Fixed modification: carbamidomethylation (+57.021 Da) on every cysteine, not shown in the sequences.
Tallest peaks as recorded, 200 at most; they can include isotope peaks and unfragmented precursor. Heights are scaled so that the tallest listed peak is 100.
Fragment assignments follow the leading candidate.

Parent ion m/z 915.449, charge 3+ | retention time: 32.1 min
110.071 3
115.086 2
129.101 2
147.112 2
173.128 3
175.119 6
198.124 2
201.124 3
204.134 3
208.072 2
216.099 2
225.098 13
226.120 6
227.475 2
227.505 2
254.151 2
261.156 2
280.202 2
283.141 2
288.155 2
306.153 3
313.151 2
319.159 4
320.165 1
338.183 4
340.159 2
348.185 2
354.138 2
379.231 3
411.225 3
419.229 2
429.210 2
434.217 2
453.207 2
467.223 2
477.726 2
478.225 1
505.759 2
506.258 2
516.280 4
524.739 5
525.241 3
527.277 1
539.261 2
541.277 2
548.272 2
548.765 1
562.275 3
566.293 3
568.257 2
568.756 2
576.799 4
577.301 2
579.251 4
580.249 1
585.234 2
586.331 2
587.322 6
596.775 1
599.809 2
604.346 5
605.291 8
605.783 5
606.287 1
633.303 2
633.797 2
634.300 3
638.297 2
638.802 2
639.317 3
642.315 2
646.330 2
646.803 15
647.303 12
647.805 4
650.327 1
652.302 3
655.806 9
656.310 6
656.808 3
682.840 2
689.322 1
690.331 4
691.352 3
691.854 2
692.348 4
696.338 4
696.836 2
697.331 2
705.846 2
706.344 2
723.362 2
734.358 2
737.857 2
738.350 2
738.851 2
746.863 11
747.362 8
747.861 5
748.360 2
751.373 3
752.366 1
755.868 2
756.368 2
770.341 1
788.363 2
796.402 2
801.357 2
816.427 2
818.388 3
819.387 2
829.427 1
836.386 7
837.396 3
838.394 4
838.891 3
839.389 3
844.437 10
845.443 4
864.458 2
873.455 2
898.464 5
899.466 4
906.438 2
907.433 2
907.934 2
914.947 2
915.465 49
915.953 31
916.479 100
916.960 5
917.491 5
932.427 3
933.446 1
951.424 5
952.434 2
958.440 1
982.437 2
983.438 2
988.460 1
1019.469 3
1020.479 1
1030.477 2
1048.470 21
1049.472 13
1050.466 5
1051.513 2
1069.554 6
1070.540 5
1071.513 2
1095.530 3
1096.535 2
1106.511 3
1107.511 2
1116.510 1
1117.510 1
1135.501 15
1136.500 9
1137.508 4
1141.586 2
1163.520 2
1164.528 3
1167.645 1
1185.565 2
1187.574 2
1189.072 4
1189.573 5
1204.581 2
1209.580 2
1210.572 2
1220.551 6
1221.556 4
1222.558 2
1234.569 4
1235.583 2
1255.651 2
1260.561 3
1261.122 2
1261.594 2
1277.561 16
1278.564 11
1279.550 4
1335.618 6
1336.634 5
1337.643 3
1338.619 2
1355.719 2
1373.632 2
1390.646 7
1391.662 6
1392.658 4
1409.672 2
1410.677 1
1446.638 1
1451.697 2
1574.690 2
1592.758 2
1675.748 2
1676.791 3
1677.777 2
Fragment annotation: 175.12 y1, 306.15 y2, 434.22 y3, 562.28 y4, 690.33 y5, 818.39 y6, 932.43 y7, 1019.47 y8, 1106.51 y9, 1163.52 y10, 1220.55 y11, 1277.56 y12, 1390.65 y13, 958.44 y19(2+), 226.12 b2, 604.35 b6, 1141.59 b11, 1255.65 b13, 801.36 y6-17, 1260.56 y12-17, 1373.63 y13-17, 906.44 y18-17(2+), 516.28 b5-17, 586.33 b6-18, 587.32 b6-17, 898.46 b9-18, 198.12 a2, 283.14 internal PQG, 313.15 internal PQS, 340.16 internal PQGG, 379.23 internal PPLA, 819.39 y6 M+1, 899.47 b9-18 M+1, 1020.48 y8 M+1, 1107.51 y9 M+1, 1164.53 y10 M+1, 1221.56 y11 M+1, 1222.56 y11 M+2, 1278.56 y12 M+1
Rank 1: QPPPLAPQSPQGGVLGGGSSNQQQQMR (90%)
Theoretical neutral mass: 2743.3460 Da; Bonds covered: 18 of 26; Taxon: Bos taurus

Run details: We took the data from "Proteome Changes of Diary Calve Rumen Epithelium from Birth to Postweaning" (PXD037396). Species: Bos taurus. For digestion, trypsin was used. These are HCD spectra acquired on Q Exactive HF.